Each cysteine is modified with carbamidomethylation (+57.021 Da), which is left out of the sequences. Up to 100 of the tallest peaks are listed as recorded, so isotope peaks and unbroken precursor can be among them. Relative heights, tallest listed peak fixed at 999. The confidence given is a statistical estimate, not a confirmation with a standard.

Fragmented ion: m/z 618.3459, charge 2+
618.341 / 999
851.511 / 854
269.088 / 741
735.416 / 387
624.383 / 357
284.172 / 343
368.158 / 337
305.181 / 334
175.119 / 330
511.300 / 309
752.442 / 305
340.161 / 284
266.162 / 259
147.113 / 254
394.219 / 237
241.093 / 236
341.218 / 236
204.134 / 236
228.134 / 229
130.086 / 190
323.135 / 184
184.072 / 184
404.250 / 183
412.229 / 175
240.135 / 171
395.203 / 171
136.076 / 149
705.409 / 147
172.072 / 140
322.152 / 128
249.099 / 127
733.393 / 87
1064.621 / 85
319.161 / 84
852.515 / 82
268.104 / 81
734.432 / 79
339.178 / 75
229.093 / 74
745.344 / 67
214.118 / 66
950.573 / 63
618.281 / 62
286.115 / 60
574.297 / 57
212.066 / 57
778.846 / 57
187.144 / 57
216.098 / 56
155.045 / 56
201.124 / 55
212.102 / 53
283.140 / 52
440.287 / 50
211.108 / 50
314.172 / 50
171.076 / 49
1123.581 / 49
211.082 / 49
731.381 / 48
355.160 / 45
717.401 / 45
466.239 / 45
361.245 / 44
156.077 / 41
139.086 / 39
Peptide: GNGGVVQLVQHK, very strong
Mods: none
Elemental formula: C53H90N18O16
Calculated monoisotopic mass: 1234.6782 Da
Error: -0.8 ppm
Intensity explained: 56%
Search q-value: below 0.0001
Observed mass: 1234.677 Da
Marked peaks: 130.086 -> y1-NH3+, 147.113 -> y1+, 155.045 -> b2-NH3+, 172.072 -> b2+, 211.082 -> b3-H2O+, 212.066 -> b3-NH3+, 214.118 -> int GGV, 228.134 -> int VQ, 229.093 -> b3+, 266.162 -> y2-H2O+, 268.104 -> b4-H2O+, 269.088 -> b4-NH3+, 284.172 -> y2+, 286.115 -> b4+, 341.218 -> int VQL, 368.158 -> b5-NH3+, 394.219 -> y3-H2O+, 395.203 -> y3-NH3+, 412.229 -> y3+, 440.287 -> int VVQL, 466.239 -> b6-H2O+, 511.300 -> y4+, 624.383 -> y5+, 735.416 -> y6-NH3+, 752.442 -> y6+, 851.511 -> y7+, 852.515 -> y7+ isotope, 950.573 -> y8+, 1064.621 -> y10+

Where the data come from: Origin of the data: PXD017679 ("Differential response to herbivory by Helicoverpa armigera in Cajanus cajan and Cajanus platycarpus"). The material is from Cajanus cajan. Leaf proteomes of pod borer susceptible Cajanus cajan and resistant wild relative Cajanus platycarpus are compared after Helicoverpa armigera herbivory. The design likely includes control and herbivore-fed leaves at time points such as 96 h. Sample conditions: material: leaf. Protease: trypsin. The mass spectrometer used for acquisition was Q Exactive HF.